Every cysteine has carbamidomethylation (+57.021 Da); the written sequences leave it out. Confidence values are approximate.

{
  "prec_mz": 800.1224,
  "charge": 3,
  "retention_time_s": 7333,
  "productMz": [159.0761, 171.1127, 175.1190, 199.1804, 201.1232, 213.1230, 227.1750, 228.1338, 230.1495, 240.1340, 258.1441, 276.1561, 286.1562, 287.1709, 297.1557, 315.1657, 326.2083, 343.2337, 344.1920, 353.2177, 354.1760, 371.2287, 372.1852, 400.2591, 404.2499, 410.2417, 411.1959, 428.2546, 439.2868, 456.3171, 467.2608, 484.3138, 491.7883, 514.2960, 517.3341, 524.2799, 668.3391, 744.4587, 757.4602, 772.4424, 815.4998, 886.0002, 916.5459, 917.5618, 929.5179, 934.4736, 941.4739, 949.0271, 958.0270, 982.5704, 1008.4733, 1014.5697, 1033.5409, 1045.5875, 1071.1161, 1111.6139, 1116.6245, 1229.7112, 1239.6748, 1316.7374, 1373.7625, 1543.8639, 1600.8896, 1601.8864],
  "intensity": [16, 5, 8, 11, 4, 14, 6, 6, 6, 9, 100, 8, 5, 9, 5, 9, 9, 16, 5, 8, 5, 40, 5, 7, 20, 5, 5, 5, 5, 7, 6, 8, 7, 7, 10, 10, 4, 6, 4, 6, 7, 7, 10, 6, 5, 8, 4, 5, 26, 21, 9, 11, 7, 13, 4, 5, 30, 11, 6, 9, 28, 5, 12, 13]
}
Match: TGVLIGSGIGGLGSIAETANLIKEK 0.99
Molecular formula: C105H184N28O35
Precursor error: -1.0 ppm
Matched intensity: 73%
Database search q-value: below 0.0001
Protein: 3-oxoacyl-[acyl-carrier-protein] synthase 2 (fabF, Q5LR60)
Measured neutral mass: 2397.345 Da
Order not shown by the fragments: T1-G2, G8-I9, G11-L12, N20-L21, E24-K25
Explained peaks: 276.16: y2, 404.25: y3, 517.33: y4, 744.46: y6, 815.50: y7, 916.55: y8, 1045.59: y9, 1116.62: y10, 1229.71: y11, 1316.74: y12, 1373.76: y13, 1543.86: y15, 772.44: y15^2, 1600.89: y16, 886.00: y18^2, 929.52: y19^2, 958.03: y20^2, 1014.57: y21^2, 1071.12: y22^2, 159.08: b2, 258.14: b3, 371.23: b4, 484.31: b5, 514.30: y9-H2O^2, 949.03: y20-H2O^2, 240.13: b3-H2O, 353.22: b4-H2O, 230.15: a3, 343.23: a4, 456.32: a5, 171.11: internal-IG, 199.18: internal-LI-CO, 201.12: internal-SI, 227.18: internal-LI, 228.13: internal-NL, 315.17: internal-IGSG, 1601.89: y16 iso1

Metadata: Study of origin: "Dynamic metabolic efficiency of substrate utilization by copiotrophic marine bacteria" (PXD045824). Species listed for the study: Alteromonas macleodii and Ruegeria pomeroyi DSS-3. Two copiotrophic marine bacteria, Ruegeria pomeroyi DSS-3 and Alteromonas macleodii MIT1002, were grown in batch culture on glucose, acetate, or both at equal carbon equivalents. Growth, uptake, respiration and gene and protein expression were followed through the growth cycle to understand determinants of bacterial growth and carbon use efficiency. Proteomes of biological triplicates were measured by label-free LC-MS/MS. Peptides were generated by digestion with trypsin. The data come from Orbitrap Fusion.